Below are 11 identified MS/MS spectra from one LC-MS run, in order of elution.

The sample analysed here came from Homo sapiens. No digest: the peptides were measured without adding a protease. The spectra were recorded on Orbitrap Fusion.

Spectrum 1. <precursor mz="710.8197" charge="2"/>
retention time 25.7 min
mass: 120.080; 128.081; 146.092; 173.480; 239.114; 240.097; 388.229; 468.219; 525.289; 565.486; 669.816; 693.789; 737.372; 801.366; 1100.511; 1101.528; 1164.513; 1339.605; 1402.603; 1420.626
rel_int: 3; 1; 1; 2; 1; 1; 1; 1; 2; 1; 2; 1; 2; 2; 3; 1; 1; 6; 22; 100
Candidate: QQFTDM(+15.99)EHNRV - very likely
Mods: oxidation on M6; Calculated monoisotopic mass: 1419.6201 Da; Precursor error: +3.3 ppm; Matched intensity: 75%; Backbone bonds with an ion: 4 of 10; Source protein: Fatty acid synthase (FASN, P49327)
Identified fragments:
120.080: imm. F
239.114: b2-H2O
240.097: b2-NH3
388.229: y3
525.289: y4
737.372: y6-CH4SO
801.366: y6
1100.511: y9-CH4SO
1164.513: y9
1420.626: precursor

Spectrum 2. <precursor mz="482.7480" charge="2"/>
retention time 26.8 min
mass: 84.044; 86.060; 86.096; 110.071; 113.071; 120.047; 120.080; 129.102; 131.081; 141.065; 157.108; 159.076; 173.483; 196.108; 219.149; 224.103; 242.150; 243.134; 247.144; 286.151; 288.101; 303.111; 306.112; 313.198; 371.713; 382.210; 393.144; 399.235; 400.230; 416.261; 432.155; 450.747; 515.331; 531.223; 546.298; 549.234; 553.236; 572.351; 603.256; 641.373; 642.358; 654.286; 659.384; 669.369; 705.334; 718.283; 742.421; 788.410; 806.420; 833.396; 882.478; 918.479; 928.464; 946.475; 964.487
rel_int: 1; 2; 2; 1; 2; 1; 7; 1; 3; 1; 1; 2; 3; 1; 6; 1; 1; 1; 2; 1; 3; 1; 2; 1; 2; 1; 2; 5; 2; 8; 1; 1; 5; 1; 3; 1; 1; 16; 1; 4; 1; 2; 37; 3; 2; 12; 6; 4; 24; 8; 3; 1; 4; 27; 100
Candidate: GTM(+15.99)SGVRQL - near certain
Mods: oxidation on M3; Calculated monoisotopic mass: 963.4808 Da; Precursor error: +0.7 ppm; Matched intensity: 73%; Backbone bonds with an ion: 7 of 8; Source protein: 3-hydroxy-3-methylglutaryl-coenzyme A reductase (HMGCR, P04035)
Identified fragments:
84.044: imm. Q-NH3
86.096: imm. L/I
131.081: a2
141.065: b2-H2O
159.076: b2
242.150: y2-H2O
243.134: y2-NH3
288.101: b3-H2O
306.112: b3
313.198: GVR internal
393.144: b4
399.235: y3-NH3
400.230: SGVR internal
416.261: y3
432.155: b5-H2O
450.747: precursor-CH4SO^2
515.331: y4
531.223: b6-H2O
549.234: b6
572.351: y5
641.373: y6-H2O
642.358: y6-NH3
659.384: y6
705.334: b7
742.421: y7-CH4SO
788.410: y7-H2O
806.420: y7
833.396: b8
964.487: precursor

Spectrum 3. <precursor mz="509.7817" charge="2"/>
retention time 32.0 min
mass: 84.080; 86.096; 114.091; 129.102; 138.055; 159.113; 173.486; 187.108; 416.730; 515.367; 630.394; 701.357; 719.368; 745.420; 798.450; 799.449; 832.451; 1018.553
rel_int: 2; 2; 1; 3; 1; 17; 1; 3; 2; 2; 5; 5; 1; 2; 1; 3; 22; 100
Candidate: SVSDDRVKL - near certain
Mods: none; Calculated monoisotopic mass: 1017.5455 Da; Precursor error: +3.3 ppm; Matched intensity: 91%; Backbone bonds with an ion: 4 of 8; Source protein: Sentrin-specific protease 5 (SENP5, Q96HI0)
Identified fragments:
84.080: imm. K-NH3
86.096: imm. L/I
114.091: y1-H2O
159.113: a2
187.108: b2
416.730: y7^2
515.367: y4
630.394: y5
745.420: y6
832.451: y7
1018.553: precursor

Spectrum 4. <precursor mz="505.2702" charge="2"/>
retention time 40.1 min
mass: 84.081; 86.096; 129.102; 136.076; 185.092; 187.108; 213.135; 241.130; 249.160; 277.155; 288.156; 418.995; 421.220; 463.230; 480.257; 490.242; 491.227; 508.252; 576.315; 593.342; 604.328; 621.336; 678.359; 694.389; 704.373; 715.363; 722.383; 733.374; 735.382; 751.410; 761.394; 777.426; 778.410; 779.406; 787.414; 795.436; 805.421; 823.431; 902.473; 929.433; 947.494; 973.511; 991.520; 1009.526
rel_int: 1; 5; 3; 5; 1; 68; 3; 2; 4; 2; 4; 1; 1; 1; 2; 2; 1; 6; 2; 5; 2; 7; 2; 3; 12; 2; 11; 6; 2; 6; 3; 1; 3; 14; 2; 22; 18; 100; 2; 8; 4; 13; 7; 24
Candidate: RTYSLTTPA - near certain
Mods: none; Calculated monoisotopic mass: 1008.5240 Da; Precursor error: +1.8 ppm; Matched intensity: 77%; Backbone bonds with an ion: 5 of 8; Source protein: Insulin receptor substrate 2 (IRS2, Q9Y4H2)
Identified fragments:
86.096: imm. L/I
136.076: imm. Y
187.108: y2
241.130: b2-NH3
288.156: y3
421.220: b3
480.257: a4
490.242: b4-H2O
491.227: b4-NH3
508.252: b4
593.342: a5
621.336: b5
694.389: a6
704.373: b6-H2O
722.383: b6
795.436: a7
805.421: b7-H2O
823.431: b7
902.473: b8-H2O
1009.526: precursor

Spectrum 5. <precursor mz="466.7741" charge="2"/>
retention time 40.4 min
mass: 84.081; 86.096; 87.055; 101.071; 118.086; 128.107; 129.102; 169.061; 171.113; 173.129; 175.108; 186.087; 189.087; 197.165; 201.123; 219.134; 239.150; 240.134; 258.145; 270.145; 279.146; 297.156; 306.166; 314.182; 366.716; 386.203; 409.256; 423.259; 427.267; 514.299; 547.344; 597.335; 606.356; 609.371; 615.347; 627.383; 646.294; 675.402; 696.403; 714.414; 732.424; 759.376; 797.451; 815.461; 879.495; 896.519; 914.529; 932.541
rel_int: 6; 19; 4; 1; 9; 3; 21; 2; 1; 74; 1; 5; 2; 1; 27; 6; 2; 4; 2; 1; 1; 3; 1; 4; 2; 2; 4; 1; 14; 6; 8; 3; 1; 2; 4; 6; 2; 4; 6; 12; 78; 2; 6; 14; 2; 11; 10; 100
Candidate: SLGQKISTV - near certain
Mods: none; Calculated monoisotopic mass: 931.5338 Da; Precursor error: -0.2 ppm; Matched intensity: 85%; Backbone bonds with an ion: 8 of 8; Source protein: ETS-related transcription factor Elf-2 (ELF2, Q15723)
Identified fragments:
84.081: imm. K-NH3
86.096: imm. L/I
101.071: imm. Q
118.086: y1
171.113: LG internal
173.129: a2
186.087: GQ internal
189.087: ST internal
201.123: b2
219.134: y2
240.134: b3-H2O
258.145: b3
306.166: y3
314.182: GQK internal
366.716: y7^2
386.203: b4
423.259: y8^2
427.267: LGQK internal
514.299: b5
547.344: y5
609.371: b6-H2O
627.383: b6
675.402: y6
696.403: b7-H2O
714.414: b7
732.424: y7
797.451: b8-H2O
815.461: b8
932.541: precursor

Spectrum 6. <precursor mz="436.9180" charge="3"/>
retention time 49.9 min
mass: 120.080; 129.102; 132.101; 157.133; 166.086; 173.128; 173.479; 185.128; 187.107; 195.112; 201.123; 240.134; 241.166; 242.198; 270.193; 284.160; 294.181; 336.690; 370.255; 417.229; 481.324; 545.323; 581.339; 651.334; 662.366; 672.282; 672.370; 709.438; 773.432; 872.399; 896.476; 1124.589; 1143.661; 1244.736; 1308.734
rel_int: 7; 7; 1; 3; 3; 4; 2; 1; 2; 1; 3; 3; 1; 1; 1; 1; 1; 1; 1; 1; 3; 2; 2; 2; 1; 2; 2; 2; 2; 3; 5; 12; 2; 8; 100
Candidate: RIM(+15.99)KIDIEKF - very likely
Mods: oxidation on M3; Calculated monoisotopic mass: 1307.7271 Da; Precursor error: +3.8 ppm; Matched intensity: 66%; Backbone bonds with an ion: 7 of 9; Source protein: Transcription elongation factor SPT6 (SUPT6H, Q7KZ85)
Identified fragments:
120.080: imm. F
166.086: y1
242.198: a2
270.193: b2
294.181: y2
417.229: b3
481.324: b4-CH4SO
545.323: b4
651.334: y5
709.438: b6-CH4SO
773.432: b6
1143.661: b9
1308.734: precursor

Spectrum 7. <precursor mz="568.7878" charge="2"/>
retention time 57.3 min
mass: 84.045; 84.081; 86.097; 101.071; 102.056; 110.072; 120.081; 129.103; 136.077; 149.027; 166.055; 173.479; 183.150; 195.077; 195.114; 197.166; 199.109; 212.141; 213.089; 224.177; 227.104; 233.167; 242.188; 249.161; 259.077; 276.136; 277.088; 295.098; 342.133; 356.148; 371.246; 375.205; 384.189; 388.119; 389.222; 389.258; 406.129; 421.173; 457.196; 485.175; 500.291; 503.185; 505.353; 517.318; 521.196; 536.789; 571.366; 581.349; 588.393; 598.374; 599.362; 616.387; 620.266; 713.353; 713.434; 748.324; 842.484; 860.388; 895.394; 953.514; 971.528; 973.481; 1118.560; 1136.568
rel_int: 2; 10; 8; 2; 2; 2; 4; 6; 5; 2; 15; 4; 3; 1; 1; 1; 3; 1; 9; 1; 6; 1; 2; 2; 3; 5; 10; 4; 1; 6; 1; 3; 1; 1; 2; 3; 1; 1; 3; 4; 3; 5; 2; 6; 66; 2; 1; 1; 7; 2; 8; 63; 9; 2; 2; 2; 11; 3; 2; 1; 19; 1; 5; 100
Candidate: KLFQVPEEM(+15.99) - near certain
Mods: oxidation on M9; Calculated monoisotopic mass: 1135.5583 Da; Precursor error: +2.4 ppm; Matched intensity: 86%; Backbone bonds with an ion: 7 of 8; Source protein: Rho GTPase-activating protein 7 (DLC1, Q96QB1)
Identified fragments:
84.045: imm. E-H2O
84.081: imm. K-NH3
86.097: imm. L/I
101.071: imm. Q
102.056: imm. E
120.081: imm. F
166.055: y1
199.109: PE-CO internal
224.177: b2-H2O
227.104: PE internal
242.188: b2
276.136: FQ internal
277.088: y2-H2O
295.098: y2
356.148: PEE internal
371.246: b3-H2O
375.205: FQV internal
389.222: LFQ internal
389.258: b3
406.129: y3-H2O
457.196: y4-CH4SO
500.291: b4-NH3
503.185: y4-H2O
517.318: b4
521.196: y4
536.789: precursor-CH4SO^2
588.393: a5
598.374: b5-H2O
599.362: b5-NH3
616.387: b5
620.266: y5
713.434: b6
748.324: y6
842.484: b7
895.394: y7
953.514: b8-H2O
971.528: b8
1136.568: precursor

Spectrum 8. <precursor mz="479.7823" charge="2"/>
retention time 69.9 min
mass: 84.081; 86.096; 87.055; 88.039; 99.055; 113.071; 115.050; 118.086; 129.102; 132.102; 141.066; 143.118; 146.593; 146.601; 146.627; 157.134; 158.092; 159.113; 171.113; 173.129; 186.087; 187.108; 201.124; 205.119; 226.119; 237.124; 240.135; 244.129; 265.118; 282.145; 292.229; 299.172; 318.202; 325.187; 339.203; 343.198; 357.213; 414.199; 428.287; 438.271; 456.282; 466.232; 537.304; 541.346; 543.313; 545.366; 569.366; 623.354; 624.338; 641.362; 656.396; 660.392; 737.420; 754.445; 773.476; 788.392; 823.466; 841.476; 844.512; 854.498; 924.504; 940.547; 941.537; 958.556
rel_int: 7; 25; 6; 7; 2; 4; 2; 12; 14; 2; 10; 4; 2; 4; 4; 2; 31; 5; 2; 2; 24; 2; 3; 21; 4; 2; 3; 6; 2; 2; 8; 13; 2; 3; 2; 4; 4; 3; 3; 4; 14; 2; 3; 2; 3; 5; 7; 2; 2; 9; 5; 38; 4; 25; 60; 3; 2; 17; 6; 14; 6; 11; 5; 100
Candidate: NALDKVLSV - near certain
Mods: none; Calculated monoisotopic mass: 957.5495 Da; Precursor error: +0.6 ppm; Matched intensity: 76%; Backbone bonds with an ion: 7 of 8; Source protein: Dolichyl pyrophosphate Glc1Man9GlcNAc2 alpha-1,3-glucosyltransferase (ALG8, Q9BVK2)
Identified fragments:
84.081: imm. K-NH3
86.096: imm. L/I
87.055: a1
88.039: imm. D
118.086: y1
158.092: a2
173.129: LS-CO internal
186.087: b2
187.108: y2-H2O
201.124: LS internal
205.119: y2
244.129: DK internal
282.145: b3-NH3
299.172: b3
318.202: y3
343.198: DKV internal
357.213: LDK internal
414.199: b4
428.287: KVLS internal
456.282: LDKV internal
545.366: y5
623.354: b6-H2O
624.338: b6-NH3
641.362: b6
660.392: y6
737.420: b7-NH3
754.445: b7
773.476: y7
823.466: b8-H2O
841.476: b8
844.512: y8
958.556: precursor

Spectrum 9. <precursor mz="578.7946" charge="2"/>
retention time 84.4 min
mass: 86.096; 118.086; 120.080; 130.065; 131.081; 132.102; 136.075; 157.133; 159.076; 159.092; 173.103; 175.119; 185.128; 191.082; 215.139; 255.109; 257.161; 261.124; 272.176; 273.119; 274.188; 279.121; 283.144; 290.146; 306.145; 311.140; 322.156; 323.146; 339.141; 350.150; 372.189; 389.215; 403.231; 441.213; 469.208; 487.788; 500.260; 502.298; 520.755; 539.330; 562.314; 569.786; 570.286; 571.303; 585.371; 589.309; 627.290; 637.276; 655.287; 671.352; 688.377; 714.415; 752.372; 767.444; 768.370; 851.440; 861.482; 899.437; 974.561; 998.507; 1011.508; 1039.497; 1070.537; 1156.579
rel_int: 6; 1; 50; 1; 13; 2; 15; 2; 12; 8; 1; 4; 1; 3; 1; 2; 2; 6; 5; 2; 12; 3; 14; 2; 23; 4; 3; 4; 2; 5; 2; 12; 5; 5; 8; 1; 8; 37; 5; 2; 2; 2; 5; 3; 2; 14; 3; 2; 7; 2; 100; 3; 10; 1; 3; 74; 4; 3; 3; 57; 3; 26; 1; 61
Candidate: SAFYWIDRV - near certain
Mods: none; Calculated monoisotopic mass: 1155.5713 Da; Precursor error: +2.9 ppm; Matched intensity: 83%; Backbone bonds with an ion: 7 of 8; Source protein: DNA repair protein XRCC2 (XRCC2, O43543)
Identified fragments:
86.096: imm. L/I
118.086: y1
120.080: imm. F
131.081: a2
136.075: imm. Y
159.076: b2
159.092: imm. W
257.161: y2-NH3
274.188: y2
283.144: FY-CO internal
306.145: b3
311.140: FY internal
322.156: YW-CO internal
350.150: YW internal
372.189: y3-NH3
389.215: y3
441.213: a4
469.208: b4
502.298: y4
569.786: precursor-H2O^2
627.290: a5
637.276: b5-H2O
655.287: b5
671.352: y5-NH3
688.377: y5
768.370: b6
851.440: y6
998.507: y7
1011.508: a8
1039.497: b8
1156.579: precursor

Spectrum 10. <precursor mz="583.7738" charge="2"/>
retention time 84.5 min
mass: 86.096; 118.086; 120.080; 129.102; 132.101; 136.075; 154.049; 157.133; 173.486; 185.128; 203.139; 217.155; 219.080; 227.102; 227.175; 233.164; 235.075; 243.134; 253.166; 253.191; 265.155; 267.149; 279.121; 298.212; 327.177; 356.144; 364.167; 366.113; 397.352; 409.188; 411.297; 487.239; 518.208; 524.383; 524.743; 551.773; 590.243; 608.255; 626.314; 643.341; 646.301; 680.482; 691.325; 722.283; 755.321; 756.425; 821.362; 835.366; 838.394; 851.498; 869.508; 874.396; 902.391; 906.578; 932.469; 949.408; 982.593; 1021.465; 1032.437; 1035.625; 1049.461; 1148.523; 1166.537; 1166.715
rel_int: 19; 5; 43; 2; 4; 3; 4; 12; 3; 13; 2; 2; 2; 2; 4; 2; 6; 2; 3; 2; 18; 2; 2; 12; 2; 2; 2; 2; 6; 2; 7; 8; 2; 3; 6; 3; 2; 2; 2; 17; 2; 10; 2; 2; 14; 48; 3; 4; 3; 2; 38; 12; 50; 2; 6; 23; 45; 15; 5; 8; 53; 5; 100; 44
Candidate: SM(+15.99)MKNFFFV - very likely
Mods: oxidation on M2; Calculated monoisotopic mass: 1165.5300 Da; Precursor error: +2.6 ppm; Matched intensity: 47%; Backbone bonds with an ion: 6 of 8; Source protein: Antizyme inhibitor 1 (AZIN1, O14977)
Identified fragments:
118.086: y1
120.080: imm. F
235.075: b2
265.155: y2
366.113: b3
409.188: NFF internal
551.773: precursor-CH4SO^2
590.243: b5-H2O
608.255: b5
691.325: b6-CH4SO
755.321: b6
838.394: b7-CH4SO
874.396: a7
902.391: b7
932.469: y7
1021.465: a8
1032.437: b8-NH3
1049.461: b8
1166.537: precursor
Another precursor seems to contribute: ALLILRPEEL (2+), giving y1 132.101, b2 185.128, b3 298.212, b4 411.297, y4 487.239, b5 524.383, y5 643.341, b6 680.482, y6 756.425, y7 869.508, b8 906.578, y8 982.593, b9 1035.625

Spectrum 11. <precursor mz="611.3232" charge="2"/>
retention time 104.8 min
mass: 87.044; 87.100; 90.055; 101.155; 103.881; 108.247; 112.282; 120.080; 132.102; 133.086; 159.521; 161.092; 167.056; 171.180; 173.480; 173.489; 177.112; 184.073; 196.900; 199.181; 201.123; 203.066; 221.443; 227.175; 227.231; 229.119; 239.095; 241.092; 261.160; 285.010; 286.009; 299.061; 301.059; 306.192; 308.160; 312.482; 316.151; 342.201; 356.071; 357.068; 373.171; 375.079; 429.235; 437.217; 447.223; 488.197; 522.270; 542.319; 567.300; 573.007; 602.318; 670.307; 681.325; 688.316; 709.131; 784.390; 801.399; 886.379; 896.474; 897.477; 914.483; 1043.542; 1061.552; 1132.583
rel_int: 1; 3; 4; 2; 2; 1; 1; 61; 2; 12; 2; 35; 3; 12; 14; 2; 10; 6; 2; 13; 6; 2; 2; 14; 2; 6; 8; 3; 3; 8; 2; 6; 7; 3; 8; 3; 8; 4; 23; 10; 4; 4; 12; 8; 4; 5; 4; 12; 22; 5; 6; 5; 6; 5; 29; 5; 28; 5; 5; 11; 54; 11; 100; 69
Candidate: LLSDLGSDIFAA - near certain
Mods: none; Calculated monoisotopic mass: 1220.6289 Da; Precursor error: +2.4 ppm; Matched intensity: 63%; Backbone bonds with an ion: 7 of 11; Source protein: Arf-GAP domain and FG repeat-containing protein 1 (AGFG1, P52594)
Identified fragments:
90.055: y1
120.080: imm. F
161.092: y2
199.181: a2
201.123: LS internal
203.066: SD internal
227.175: b2
229.119: DL internal
261.160: IF internal
308.160: y3
316.151: LSD internal
373.171: SDLG internal
429.235: b4
447.223: DIFA internal
542.319: b5
602.318: precursor-H2O^2
801.399: b8
896.474: b9-H2O
914.483: b9
1043.542: b10-H2O
1061.552: b10
1132.583: b11